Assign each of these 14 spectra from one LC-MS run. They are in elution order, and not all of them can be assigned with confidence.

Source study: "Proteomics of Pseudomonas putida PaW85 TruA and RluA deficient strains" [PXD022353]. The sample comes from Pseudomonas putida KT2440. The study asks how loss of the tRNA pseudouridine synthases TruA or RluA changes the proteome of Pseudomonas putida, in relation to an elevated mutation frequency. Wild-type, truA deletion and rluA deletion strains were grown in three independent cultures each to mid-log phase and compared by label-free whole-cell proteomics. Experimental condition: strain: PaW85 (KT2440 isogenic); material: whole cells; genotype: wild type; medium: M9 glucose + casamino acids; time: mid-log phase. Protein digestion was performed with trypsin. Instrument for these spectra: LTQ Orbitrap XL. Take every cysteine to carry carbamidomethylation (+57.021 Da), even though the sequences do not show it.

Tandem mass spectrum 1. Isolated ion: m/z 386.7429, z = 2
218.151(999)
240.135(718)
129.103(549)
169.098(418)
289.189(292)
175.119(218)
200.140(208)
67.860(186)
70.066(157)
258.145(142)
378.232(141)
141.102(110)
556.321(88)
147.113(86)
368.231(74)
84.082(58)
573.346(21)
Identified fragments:
- y1, 147.113
- y2, 218.151
- y3, 289.189
- y5, 573.346
- b2, 200.140
- y1-H2O, 129.103
- y5-NH3, 556.321
- precursor-NH3++, 378.232
- imm. K-NH3, 84.082
Candidate sequences:
* AKRQAAK: 98%
Chemical formula: C32H61N13O9 | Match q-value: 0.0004

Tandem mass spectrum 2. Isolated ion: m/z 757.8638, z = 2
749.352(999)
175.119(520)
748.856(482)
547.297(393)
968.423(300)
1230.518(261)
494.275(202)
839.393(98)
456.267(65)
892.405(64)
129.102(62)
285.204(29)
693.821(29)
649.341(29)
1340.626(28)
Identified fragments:
- y1, 175.119
- y4, 494.275
- y7, 839.393
- y8, 968.423
- y10, 1230.518
- y11++, 693.821
- b2, 285.204
- b4, 547.297
- b7, 892.405
- b11, 1340.626
- precursor-H2O++, 748.856
- precursor-NH3++, 749.352
Candidate sequences:
* KRFDESEEFATR: 99%
Chemical formula: C65H99N19O23 | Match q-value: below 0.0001 | Protein: Arginine--tRNA ligase (argS, Q88CU1) | Organism: Pseudomonas putida

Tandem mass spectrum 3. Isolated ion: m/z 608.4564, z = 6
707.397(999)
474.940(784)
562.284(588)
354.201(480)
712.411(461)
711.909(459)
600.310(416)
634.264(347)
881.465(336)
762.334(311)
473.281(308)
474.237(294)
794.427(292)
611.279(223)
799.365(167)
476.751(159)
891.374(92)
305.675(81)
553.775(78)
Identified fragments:
- y4, 473.281
- y5++, 305.675
- y6, 707.397
- y6++, 354.201
- y7, 794.427
- y8, 881.465
- y9++, 476.751
- y11++, 562.284
- b13++, 553.775
- b14++, 611.279
Candidate sequences:
* LDGGKGHNGGGGVDFFKPHETTNAEGNASSPHNLAR: 90%
Chemical formula: C154H233N51O53 | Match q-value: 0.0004 | Protein: Outer-membrane porin D (oprQ, Q88R66) | Organism: Pseudomonas putida

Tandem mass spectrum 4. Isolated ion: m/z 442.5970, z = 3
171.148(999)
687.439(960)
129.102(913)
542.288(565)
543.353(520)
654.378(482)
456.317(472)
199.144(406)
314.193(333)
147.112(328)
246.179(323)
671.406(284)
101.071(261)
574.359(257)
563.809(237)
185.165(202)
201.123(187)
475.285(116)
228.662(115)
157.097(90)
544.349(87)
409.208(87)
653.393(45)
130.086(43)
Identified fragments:
- y1, 147.112
- y2, 246.179
- y4, 456.317
- y4++, 228.662
- y5, 543.353
- y6, 671.406
- b6, 542.288
- y1-H2O, 129.102
- y1-NH3, 130.086
- y6-H2O, 653.393
- y6-NH3, 654.378
- imm. Q, 101.071
Candidate sequences:
* AKGVEGLQSPIVK: 99%
Chemical formula: C59H104N16O18 | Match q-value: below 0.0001 | Protein: Aspartate--tRNA(Asp/Asn) ligase (aspS, Q88NJ4) | Organism: Pseudomonas putida

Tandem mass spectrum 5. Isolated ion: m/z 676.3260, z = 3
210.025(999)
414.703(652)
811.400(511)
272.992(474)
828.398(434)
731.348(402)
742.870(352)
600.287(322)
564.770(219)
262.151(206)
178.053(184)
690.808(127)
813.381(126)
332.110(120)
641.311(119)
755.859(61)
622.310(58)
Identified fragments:
- y2, 262.151
- y6, 731.348
- y7, 828.398
- y7++, 414.703
- y13++, 742.870
- y14++, 811.400
- b10++, 564.770
- b11++, 600.287
Candidate sequences:
* YGGQHGRPFQAPPGWESR: 90%
Chemical formula: C91H127N29O25 | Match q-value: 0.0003 | Protein: Curved DNA-binding protein (cbpA, Q88DH7) | Organism: Pseudomonas putida

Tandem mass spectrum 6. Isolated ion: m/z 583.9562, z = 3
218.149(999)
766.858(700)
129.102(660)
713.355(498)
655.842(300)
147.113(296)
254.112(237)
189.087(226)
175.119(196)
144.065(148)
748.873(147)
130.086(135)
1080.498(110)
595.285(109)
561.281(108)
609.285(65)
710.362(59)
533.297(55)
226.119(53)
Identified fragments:
- y1, 147.113
- y2, 218.149
- y5, 533.297
- y12++, 655.842
- y13++, 713.355
- y14++, 748.873
- b3, 254.112
- b11, 1080.498
- b12++, 609.285
- b15++, 766.858
- y1-H2O, 129.102
- y1-NH3, 130.086
- a3, 226.119
Candidate sequences:
* [Gln->pyro-Glu]-QAAADANRELGHLSDAK: 90%
Chemical formula: C72H116N24O27 | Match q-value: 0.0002 | Protein: Aspartate ammonia-lyase (aspA, Q88C45) | Organism: Pseudomonas putida

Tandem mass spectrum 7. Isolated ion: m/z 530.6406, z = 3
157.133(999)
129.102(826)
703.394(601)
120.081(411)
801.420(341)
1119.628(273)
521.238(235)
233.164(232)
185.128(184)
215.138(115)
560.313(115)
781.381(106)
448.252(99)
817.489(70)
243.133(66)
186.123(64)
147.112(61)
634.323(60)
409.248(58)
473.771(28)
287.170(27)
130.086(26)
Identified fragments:
- y1, 147.112
- y5, 521.238
- y6, 634.323
- y7, 781.381
- y10, 1119.628
- y10++, 560.313
- y13++, 703.394
- b2, 185.128
- y1-H2O, 129.102
- y1-NH3, 130.086
- a2, 157.133
- internal GK, 186.123
- internal IT, 215.138
- internal TGK, 287.170
- imm. F, 120.081
Candidate sequences:
* AITGKPIKFIGMGEK: 90%
Chemical formula: C73H124N18O19S | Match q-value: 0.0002 | Protein: Signal recognition particle protein (ffh, Q88MV7) | Organism: Pseudomonas putida

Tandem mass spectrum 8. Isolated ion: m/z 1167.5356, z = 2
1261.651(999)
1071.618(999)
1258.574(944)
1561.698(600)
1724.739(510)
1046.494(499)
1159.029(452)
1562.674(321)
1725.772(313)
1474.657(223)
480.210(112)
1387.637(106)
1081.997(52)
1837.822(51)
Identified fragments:
- y8, 1046.494
- y10, 1258.574
- y12, 1474.657
- y14, 1724.739
- y15, 1837.822
- y18++, 1081.997
- b5-NH3, 480.210
- precursor-NH3++, 1159.029
Candidate sequences:
* NGPVELYSSEPDGQWEKNER: 90%
Chemical formula: C100H148N28O37 | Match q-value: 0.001 | Protein: Uncharacterized protein (PP_5488, A0A140FW42) | Organism: Pseudomonas putida

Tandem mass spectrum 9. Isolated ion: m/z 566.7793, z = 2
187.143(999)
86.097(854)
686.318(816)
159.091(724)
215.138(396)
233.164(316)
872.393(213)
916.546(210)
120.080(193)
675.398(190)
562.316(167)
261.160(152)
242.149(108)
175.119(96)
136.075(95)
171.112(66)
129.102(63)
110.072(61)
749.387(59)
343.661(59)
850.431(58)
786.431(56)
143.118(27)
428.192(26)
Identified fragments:
- y1, 175.119
- y6, 686.318
- y6++, 343.661
- y7, 872.393
- b2, 261.160
- y7-NH3++, 428.192
- a2, 233.164
- imm. L/I, 86.097
- imm. F, 120.080
- imm. W, 159.091
Candidate sequences:
* IFWPNQGDR: 65%
* LFWPNQGDR: 25%
Mass alone cannot separate the I and L versions.

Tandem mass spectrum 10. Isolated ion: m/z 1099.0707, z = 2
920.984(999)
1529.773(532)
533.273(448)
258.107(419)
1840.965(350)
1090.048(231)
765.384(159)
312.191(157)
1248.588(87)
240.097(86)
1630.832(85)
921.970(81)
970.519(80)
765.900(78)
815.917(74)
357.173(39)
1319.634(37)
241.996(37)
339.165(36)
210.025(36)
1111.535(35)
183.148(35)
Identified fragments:
- y5, 533.273
- y10, 1111.535
- y11, 1248.588
- y12, 1319.634
- y14, 1529.773
- y14++, 765.384
- y15, 1630.832
- y15++, 815.917
- y17, 1840.965
- y17++, 920.984
- y18++, 970.519
- b2, 258.107
- b3, 357.173
- b2-H2O, 240.097
- b3-H2O, 339.165
- precursor-H2O++, 1090.048
- internal PIT, 312.191
Candidate sequences:
* EQVPITPIAHSTVYQPMSAK: 90%
Chemical formula: C98H157N25O30S | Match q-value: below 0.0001 | Protein: Dipeptide ABC transporter-periplasmic binding protein (dppA-III, Q88PG5) | Organism: Pseudomonas putida

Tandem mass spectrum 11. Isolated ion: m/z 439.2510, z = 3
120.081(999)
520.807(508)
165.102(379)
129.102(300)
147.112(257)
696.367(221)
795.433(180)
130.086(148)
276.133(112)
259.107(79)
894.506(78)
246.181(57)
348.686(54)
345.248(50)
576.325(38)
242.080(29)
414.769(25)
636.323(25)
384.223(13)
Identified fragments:
- y1, 147.112
- y2, 246.181
- y3, 345.248
- y7++, 414.769
- y9++, 520.807
- b2, 276.133
- y1-H2O, 129.102
- y1-NH3, 130.086
- b2-NH3, 259.107
- internal PDRLVD, 696.367
- imm. F, 120.081
Candidate sequences:
* FQPDRLVDVVK: 99%
Chemical formula: C60H98N16O17 | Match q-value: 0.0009 | Protein: CheV-like chemotaxis protein (PP_2128, Q88L09) | Organism: Pseudomonas putida

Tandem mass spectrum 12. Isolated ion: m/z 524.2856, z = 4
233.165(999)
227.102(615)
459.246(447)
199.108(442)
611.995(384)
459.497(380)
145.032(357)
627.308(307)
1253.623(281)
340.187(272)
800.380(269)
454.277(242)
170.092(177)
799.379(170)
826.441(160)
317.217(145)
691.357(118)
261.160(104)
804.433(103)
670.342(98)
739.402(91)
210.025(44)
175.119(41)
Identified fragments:
- y3, 317.217
- y4, 454.277
- y7, 739.402
- y8, 826.441
- y12, 1253.623
- y12++, 627.308
- y13++, 691.357
- y15++, 804.433
- y17+++, 611.995
- y17++++, 459.246
- b2, 261.160
- a2, 233.165
- internal PE-CO, 199.108
- internal PE, 227.102
- internal LPE, 340.187
- y17++++ iso1, 459.497
Candidate sequences:
* FLPELLKPSDQSDAVHGLK: 90%
Chemical formula: C95H152N24O29 | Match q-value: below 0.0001 | Protein: Glycosyl transferase WbpY (wbpY, Q88LX6) | Organism: Pseudomonas putida

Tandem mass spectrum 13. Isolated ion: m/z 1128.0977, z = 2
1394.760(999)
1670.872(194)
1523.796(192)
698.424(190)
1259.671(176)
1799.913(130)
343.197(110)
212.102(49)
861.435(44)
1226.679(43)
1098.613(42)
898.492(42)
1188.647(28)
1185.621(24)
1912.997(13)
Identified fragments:
- y6, 698.424
- y8, 898.492
- y10, 1098.613
- y12, 1226.679
- y14, 1394.760
- y15, 1523.796
- y16, 1670.872
- y17, 1799.913
- y18, 1912.997
- b4, 343.197
- b8, 861.435
- b3-H2O, 212.102
Candidate sequences:
* GTAILEFEPAGASIAEPIELAR: 80%
* GTAIIEFEPAGASIAEPIELAR: 10%
Mass alone cannot separate the I and L versions.

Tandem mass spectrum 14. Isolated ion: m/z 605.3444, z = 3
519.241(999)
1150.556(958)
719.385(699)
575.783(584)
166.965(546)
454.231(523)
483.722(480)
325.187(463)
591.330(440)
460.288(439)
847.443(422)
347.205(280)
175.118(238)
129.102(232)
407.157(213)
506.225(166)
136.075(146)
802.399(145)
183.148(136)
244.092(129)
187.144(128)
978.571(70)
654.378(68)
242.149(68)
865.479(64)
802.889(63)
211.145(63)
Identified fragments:
- y1, 175.118
- y3, 347.205
- y4, 460.288
- y5, 591.330
- y6, 719.385
- y7, 847.443
- b2, 242.149
- b6, 654.378
Candidate sequences:
* QLGIELVTLQQMIATR: 99%
Chemical formula: C79H140N22O24S | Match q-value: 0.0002 | Protein: Divergent polysaccharide deacetylase family protein (PP_5059, Q88CX1) | Organism: Pseudomonas putida